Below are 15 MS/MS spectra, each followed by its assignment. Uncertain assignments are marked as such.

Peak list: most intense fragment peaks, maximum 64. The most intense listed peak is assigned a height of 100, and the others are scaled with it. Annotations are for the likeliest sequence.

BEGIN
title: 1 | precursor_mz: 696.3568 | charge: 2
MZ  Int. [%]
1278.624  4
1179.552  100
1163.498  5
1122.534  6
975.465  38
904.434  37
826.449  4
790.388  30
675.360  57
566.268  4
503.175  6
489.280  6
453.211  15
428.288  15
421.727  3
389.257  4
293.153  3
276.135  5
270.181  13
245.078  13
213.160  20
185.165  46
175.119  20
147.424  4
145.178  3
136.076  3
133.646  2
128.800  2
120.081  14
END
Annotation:
- y1 +R, 175.119
- y4 +NSL, 489.280
- y5 +W, 675.360
- y6 +N[Deamidated], 790.388
- y7 +N, 904.434
- y8 +A, 975.465
- y9 +F, 1122.534
- y10 +G, 1179.552
- y11 +V, 1278.624
- b2 +IV, 213.160
- b3 +G, 270.181
- a2, 185.165
- GFA internal, 276.135
- immonium F, 120.081
Candidates: {"IVGFANN[Deamidated]WNSLR": 0.99}

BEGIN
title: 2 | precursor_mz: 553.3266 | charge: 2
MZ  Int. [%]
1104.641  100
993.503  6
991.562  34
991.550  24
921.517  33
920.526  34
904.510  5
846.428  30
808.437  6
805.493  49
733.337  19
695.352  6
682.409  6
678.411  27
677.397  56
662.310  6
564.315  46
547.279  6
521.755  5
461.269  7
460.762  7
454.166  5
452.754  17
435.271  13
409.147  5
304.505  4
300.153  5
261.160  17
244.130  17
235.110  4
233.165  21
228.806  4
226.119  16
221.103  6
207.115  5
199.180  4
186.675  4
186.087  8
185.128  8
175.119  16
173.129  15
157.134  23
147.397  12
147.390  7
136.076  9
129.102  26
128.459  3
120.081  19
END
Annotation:
- y1 +R, 175.119
- y3 +FI, 435.271
- y4 +E, 564.315
- y5 +L, 677.397
- y6 +K, 805.493
- y7 +D, 920.526
- y7^2, 460.762
- y8 +A, 991.562
- b2 +LA, 185.128
- b3 +D, 300.153
- a2, 157.134
- parent, 1104.641
- immonium F, 120.081
Candidates: {"LADKLEFIR as its M+1 isotope": 0.99}

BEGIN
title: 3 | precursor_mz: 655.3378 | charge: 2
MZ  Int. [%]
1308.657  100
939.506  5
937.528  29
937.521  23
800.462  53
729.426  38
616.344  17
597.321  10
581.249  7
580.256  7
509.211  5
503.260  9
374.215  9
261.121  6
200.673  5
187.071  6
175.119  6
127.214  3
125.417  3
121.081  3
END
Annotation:
- y1 +R, 175.119
- y3 +AQ, 374.215
- y4 +E, 503.260
- y5 +L, 616.344
- y6 +L, 729.426
- y7 +A, 800.462
- y8 +H, 937.521
- y11^2 +AGQ, 597.321
- b2 +DA, 187.071
- b5 +GQH, 509.211
- parent, 1308.657
Candidates: {"DAGQHALLEAQR as its M+1 isotope": 0.99}

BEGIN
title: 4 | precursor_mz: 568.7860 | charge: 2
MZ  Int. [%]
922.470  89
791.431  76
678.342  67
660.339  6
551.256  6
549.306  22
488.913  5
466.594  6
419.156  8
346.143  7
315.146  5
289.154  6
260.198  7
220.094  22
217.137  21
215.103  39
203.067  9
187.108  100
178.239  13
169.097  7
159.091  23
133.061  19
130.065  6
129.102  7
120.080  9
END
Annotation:
- y2 +LK, 260.198
- y4 +AW[Dioxidation], 549.306
- y5 +E, 678.342
- y6 +L, 791.431
- y7 +M, 922.470
- b2 +DV, 215.103
- b3 +M, 346.143
- y1-H2O, 129.102
- y5-H2O, 660.339
- a2, 187.108
- EAW[Dioxidation] internal, 419.156
- immonium W, 159.091
Candidates: {"DVMLEAW[Dioxidation]LK": 0.85}

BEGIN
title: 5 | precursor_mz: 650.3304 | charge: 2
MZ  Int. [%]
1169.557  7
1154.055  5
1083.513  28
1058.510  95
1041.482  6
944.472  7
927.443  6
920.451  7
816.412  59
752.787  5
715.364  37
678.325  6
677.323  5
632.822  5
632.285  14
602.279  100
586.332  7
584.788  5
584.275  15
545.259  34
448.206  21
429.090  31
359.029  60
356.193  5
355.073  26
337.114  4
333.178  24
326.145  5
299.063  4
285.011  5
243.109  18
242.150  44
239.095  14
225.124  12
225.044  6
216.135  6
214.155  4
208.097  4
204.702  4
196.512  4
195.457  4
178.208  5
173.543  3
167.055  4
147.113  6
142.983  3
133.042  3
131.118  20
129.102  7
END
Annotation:
- y1 +K, 147.113
- y3 +GE, 333.178
- y4 +N[Deamidated], 448.206
- y5 +P, 545.259
- y6 +G, 602.279
- y7 +I, 715.364
- y8 +T, 816.412
- y9 +Q, 944.472
- y10 +N, 1058.510
- b2 +LQ, 242.150
- b3 +N, 356.193
- y1-H2O, 129.102
- y9-NH3, 927.443
- y10-NH3, 1041.482
- y11-NH3, 1169.557
- y11-H2O^2, 584.788
- b2-NH3, 225.124
- a2, 214.155
- QN internal, 243.109
Candidates: {"LQNQTIGPN[Deamidated]GEK": 0.99}

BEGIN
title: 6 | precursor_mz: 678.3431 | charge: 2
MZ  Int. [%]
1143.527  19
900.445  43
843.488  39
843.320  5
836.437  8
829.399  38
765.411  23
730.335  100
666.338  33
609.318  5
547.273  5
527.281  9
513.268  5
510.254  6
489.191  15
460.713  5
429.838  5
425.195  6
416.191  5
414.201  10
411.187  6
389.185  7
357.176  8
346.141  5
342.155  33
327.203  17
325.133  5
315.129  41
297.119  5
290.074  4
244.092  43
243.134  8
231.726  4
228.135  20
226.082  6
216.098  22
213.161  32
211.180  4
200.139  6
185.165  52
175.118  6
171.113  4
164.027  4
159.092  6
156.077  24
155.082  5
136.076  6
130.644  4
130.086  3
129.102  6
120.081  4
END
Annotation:
- y1 +H, 156.077
- y2 +W, 342.155
- y3 +M[Oxidation], 489.191
- y6 +GAL, 730.335
- y7 +V, 829.399
- y8 +A, 900.445
- y10 +NE, 1143.527
- b2 +VL, 213.161
- b3 +N, 327.203
- b5 +EA, 527.281
- y3-CH4SO, 425.195
- y8-CH4SO, 836.437
- b5-NH3, 510.254
- b6-NH3, 609.318
- b7-NH3, 666.338
- a2, 185.165
- AV internal, 171.113
- LN-CO internal, 200.139
- NE-CO internal, 216.098
- NE-H2O internal, 226.082
- LN internal, 228.135
- NE internal, 244.092
- NEA-H2O internal, 297.119
- NEA internal, 315.129
- LNE internal, 357.176
- GALM[Oxidation] internal, 389.185
- NEAV internal, 414.201
- immonium W, 159.092
Candidates: {"VLNEAVGALM[Oxidation]WH": 0.99}

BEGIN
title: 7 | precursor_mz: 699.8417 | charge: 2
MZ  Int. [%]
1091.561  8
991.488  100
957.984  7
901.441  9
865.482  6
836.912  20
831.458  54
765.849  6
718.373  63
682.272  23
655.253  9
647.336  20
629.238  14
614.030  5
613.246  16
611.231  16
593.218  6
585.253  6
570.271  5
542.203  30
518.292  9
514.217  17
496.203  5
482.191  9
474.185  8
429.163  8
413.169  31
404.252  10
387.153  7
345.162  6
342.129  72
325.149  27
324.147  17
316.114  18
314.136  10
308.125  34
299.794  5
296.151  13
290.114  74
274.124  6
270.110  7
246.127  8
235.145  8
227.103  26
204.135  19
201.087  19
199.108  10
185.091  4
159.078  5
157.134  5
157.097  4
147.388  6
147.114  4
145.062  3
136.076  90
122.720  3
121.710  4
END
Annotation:
- y1 +K, 147.114
- y2 +G, 204.135
- y4 +SI, 404.252
- y5 +N, 518.292
- y6 +E, 647.336
- y7 +A, 718.373
- y8 +L, 831.458
- y9 +C[Carbamidomethyl], 991.488
- b2 +GS, 145.062
- b3 +Y, 308.125
- b3-H2O, 290.114
- AE internal, 201.087
- C[Carbamidomethyl]L-CO internal, 246.127
- C[Carbamidomethyl]L internal, 274.124
- C[Carbamidomethyl]LA internal, 345.162
- immonium Y, 136.076
Candidates: {"GSYVC[Carbamidomethyl]LAENSIGK as its M+1 isotope": 0.99}

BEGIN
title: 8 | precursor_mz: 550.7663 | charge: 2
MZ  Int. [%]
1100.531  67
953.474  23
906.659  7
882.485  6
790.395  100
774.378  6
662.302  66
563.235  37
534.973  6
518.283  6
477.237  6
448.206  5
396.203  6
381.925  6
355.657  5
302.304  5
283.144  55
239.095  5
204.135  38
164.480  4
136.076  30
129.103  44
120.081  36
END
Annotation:
- y2 +GK, 204.135
- y4 +EN[Deamidated], 448.206
- y5 +D, 563.235
- y6 +V, 662.302
- y7 +K, 790.395
- y8 +Y, 953.474
- y8^2, 477.237
- y1-H2O, 129.103
- a2, 283.144
- parent, 1100.531
- immonium F, 120.081
- immonium Y, 136.076
Candidates: {"FYKVDEN[Deamidated]GK": 0.98}

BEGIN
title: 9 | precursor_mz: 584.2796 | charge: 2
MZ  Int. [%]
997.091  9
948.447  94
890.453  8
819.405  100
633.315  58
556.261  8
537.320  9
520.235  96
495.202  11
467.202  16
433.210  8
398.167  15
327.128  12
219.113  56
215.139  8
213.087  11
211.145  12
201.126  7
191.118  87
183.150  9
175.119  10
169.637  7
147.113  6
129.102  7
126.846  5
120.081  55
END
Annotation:
- y1 +R, 175.119
- y3 +EE, 433.210
- y4 +S, 520.235
- y5 +L, 633.315
- y6 +W, 819.405
- y7 +E, 948.447
- b2 +AF, 219.113
- a2, 191.118
- immonium F, 120.081
Candidates: {"AFEWLSEER as its M+1 isotope": 0.99}

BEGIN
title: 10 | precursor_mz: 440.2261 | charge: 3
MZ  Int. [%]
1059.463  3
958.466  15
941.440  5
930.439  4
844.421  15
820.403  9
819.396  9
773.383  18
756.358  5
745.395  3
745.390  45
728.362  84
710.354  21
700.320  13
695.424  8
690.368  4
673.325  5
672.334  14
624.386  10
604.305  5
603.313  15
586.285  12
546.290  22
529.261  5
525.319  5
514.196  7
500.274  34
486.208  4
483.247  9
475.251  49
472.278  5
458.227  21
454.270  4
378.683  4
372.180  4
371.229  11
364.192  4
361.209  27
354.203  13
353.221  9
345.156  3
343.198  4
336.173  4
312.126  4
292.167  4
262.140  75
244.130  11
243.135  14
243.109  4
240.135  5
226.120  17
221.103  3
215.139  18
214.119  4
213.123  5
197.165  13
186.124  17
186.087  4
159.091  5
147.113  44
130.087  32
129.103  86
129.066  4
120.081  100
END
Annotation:
- y1 +K, 147.113
- y2 +D, 262.140
- y3 +V, 361.209
- y4 +N, 475.251
- y5 +A, 546.290
- y6 +G, 603.313
- y7 +S[Dehydrated], 672.334
- y8 +F, 819.396
- b3 +KIE, 371.229
- b4 +E, 500.274
- b7 +FS[Dehydrated]G, 773.383
- b8 +A, 844.421
- b9 +N, 958.466
- y1-H2O, 129.103
- y1-NH3, 130.087
- y2-H2O, 244.130
- y3-H2O, 343.198
- y4-NH3, 458.227
- y6-NH3, 586.285
- y9-H2O, 930.439
- b3-H2O, 353.221
- b3-NH3, 354.203
- b4-NH3, 483.247
- b7-NH3, 756.358
- b7-NH3^2, 378.683
- b9-NH3, 941.440
- a4, 472.278
- a7, 745.390
- GA internal, 129.066
- AN internal, 186.087
- NV-CO internal, 186.124
- NV internal, 214.119
- IE-CO internal, 215.139
- GAN internal, 243.109
- IE internal, 243.135
- FS[Dehydrated]GA internal, 345.156
- IEE internal, 372.180
- immonium F, 120.081
- y8 13C, 820.403
Candidates: {"KIEEFS[Dehydrated]GANVDK": 0.90}

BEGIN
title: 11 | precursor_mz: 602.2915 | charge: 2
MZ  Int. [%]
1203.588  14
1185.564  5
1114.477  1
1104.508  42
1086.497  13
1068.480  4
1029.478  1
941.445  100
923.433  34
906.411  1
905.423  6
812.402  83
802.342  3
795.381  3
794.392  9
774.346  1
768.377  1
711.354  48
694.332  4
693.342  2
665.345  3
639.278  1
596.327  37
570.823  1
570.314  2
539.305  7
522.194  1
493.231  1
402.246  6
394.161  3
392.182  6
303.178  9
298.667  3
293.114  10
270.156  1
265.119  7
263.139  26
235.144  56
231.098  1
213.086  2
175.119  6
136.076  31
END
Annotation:
- y1 +R, 175.119
- y2 +Q, 303.178
- y3 +V, 402.246
- y4 +H, 539.305
- y5 +G, 596.327
- y5^2, 298.667
- y6 +N[Deamidated], 711.354
- y7 +T, 812.402
- y8 +E, 941.445
- y9 +Y, 1104.508
- b2 +VY, 263.139
- b3 +E, 392.182
- b4 +T, 493.231
- b7 +N[Deamidated]GH, 802.342
- y6-NH3, 694.332
- y7-H2O, 794.392
- y7-NH3, 795.381
- y8-H2O, 923.433
- y9-H2O, 1086.497
- a2, 235.144
- a7, 774.346
- ET-H2O internal, 213.086
- ET internal, 231.098
- YE-CO internal, 265.119
- YE internal, 293.114
- YET internal, 394.161
- immonium Y, 136.076
Candidates: {"VYETN[Deamidated]GHVQR": 0.99}

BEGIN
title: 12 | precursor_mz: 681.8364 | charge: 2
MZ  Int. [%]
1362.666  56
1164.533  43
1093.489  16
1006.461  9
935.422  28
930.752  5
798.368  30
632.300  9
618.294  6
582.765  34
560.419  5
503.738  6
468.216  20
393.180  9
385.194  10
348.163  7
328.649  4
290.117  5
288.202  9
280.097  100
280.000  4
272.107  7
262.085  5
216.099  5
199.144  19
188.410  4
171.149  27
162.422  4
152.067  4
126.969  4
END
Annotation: none
Candidates: not identified

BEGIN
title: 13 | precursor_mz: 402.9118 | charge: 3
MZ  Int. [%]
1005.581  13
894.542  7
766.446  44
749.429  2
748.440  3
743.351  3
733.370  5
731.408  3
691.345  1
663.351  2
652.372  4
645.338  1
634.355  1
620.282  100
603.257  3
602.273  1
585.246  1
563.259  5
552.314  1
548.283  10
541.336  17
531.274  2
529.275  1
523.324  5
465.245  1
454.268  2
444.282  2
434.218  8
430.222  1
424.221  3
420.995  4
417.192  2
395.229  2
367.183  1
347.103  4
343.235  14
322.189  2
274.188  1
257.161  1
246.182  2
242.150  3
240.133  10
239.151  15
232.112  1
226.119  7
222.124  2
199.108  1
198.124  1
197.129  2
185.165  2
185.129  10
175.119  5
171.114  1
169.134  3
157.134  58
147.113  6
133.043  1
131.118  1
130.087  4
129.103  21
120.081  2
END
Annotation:
- y1 +K, 147.113
- y2 +V, 246.182
- y3 +P, 343.235
- y4 +T, 444.282
- y5 +P, 541.336
- y7 +PQ, 766.446
- y8 +K, 894.542
- b2 +AL, 185.129
- y1-H2O, 129.103
- y1-NH3, 130.087
- y5-H2O, 523.324
- y6-NH3, 652.372
- y7-H2O, 748.440
- y9-NH3, 1005.581
- a2, 157.134
- PV-CO internal, 169.134
- PT-CO internal, 171.114
- PV internal, 197.129
- PQ-CO internal, 198.124
- PT internal, 199.108
- PQ internal, 226.119
- LQ internal, 242.150
- QK internal, 257.161
- PTPV internal, 395.229
- PQPT internal, 424.221
Candidates: {"ALQKPQPTPVK": 0.99}

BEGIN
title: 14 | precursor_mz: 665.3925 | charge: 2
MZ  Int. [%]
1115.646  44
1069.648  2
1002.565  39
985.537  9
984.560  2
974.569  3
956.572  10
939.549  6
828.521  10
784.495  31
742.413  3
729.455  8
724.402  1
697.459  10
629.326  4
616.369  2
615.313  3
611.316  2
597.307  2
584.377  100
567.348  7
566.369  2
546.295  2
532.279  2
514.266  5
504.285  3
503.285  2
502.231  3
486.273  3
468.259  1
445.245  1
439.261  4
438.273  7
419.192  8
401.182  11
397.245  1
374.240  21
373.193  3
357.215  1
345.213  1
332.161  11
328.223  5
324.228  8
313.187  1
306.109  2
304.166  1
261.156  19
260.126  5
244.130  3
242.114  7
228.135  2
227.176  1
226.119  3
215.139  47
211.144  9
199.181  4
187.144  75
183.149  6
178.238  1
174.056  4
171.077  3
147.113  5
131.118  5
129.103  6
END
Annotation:
- y1 +K, 147.113
- y2 +N, 261.156
- y3 +I, 374.240
- y5 +PI, 584.377
- y6 +I, 697.459
- y7 +S, 784.495
- y8 +W[Dioxidation], 1002.565
- y9 +I, 1115.646
- b2 +TL, 215.139
- b3 +I, 328.223
- b4 +W[Dioxidation], 546.295
- y1-H2O, 129.103
- y2-NH3, 244.130
- y3-NH3, 357.215
- y5-NH3, 567.348
- y8-H2O, 984.560
- y8-NH3, 985.537
- b5-H2O, 615.313
- a2, 187.144
- IP-CO internal, 183.149
- LI-CO internal, 199.181
- IP internal, 211.144
- LI internal, 227.176
- IN internal, 228.135
- IW[Dioxidation]-CO internal, 304.166
- W[Dioxidation]S internal, 306.109
- IPI internal, 324.228
- IW[Dioxidation] internal, 332.161
- IW[Dioxidation]S-H2O internal, 401.182
- IW[Dioxidation]S internal, 419.192
- PIIN internal, 438.273
- LIW[Dioxidation] internal, 445.245
- LIW[Dioxidation]S internal, 532.279
Candidates: {"TLIW[Dioxidation]SIPIINK": 0.90}

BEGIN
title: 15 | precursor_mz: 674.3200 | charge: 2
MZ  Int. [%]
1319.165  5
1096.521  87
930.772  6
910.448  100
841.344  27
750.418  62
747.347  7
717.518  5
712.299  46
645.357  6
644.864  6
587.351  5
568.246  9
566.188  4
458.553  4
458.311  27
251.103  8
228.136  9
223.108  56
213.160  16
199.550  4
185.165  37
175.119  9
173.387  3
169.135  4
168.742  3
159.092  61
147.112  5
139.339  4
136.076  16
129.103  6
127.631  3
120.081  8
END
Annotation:
- y1 +R, 175.119
- y4 +GIL, 458.311
- y5 +E, 587.351
- y6 +Y, 750.418
- y7 +C[Carbamidomethyl], 910.448
- y8 +W, 1096.521
- b2 +SY, 251.103
- a2, 223.108
- immonium Y, 136.076
- immonium W, 159.092
Candidates: {"SYWC[Carbamidomethyl]YEGILR as its M+1 isotope": 0.90}

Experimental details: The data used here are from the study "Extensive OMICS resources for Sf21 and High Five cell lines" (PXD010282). Species listed for the study: Spodoptera frugiperda and Trichoplusia ni. Proteolysis: trypsin. Fragment m/z values are singly charged equivalents where a charge could be assigned, and as recorded otherwise.